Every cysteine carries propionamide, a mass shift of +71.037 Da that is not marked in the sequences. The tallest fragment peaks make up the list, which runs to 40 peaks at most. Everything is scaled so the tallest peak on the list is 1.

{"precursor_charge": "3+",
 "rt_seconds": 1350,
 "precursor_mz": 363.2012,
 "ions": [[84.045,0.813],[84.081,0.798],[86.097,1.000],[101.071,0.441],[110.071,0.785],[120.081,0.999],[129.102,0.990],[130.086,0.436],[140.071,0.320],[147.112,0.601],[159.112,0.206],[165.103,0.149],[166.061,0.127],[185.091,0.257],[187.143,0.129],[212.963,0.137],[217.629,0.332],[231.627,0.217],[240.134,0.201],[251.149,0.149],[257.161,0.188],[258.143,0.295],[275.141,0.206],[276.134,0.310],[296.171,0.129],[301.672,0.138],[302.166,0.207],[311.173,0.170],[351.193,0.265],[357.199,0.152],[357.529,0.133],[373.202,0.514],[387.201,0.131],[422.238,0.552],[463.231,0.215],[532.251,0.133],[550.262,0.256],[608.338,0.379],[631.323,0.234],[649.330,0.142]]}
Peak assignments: 84.045: immonium Q-17; 84.081: immonium K-17; 86.097: immonium L/I; 101.071: a(1); 110.071: immonium H; 120.081: immonium F; 129.102: y(1)-18; 130.086: y(1)-17; 147.112: y(1); 231.627: b(4)-18^2+; 251.149: internal-IH; 257.161: y(2)-18; 258.143: y(2)-17; 275.141: b(5)-18^2+; 276.134: internal-FQ; 357.199: precursor-18^3+; 357.529: precursor-17^3+; 373.202: y(6)^2+; 422.238: y(3); 463.231: b(4)-17; 550.262: b(5)-17; 608.338: y(5); 649.330: b(6)-17
Hits:
1. QTIHSVFQK (confident)
Calculated monoisotopic mass: 1086.5822 Da; Precursor mass error: -0.4 ppm; Share of listed intensity explained: 76%; Backbone bonds with an ion: 4 of 8; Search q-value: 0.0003; Residues whose order the peaks leave open: Q1-I3, S5-V6, F7-Q8

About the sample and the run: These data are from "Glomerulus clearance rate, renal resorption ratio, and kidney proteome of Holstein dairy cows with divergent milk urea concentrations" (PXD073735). The sample comes from Bos taurus. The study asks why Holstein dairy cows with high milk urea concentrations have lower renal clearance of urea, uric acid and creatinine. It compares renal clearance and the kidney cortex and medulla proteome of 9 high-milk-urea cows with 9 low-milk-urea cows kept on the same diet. Sample details: strain: German Holstein; material: kidney cortex and medulla; medium: total mixed ration, 15% crude protein. The protease here was trypsin. These spectra were measured on Q Exactive HF.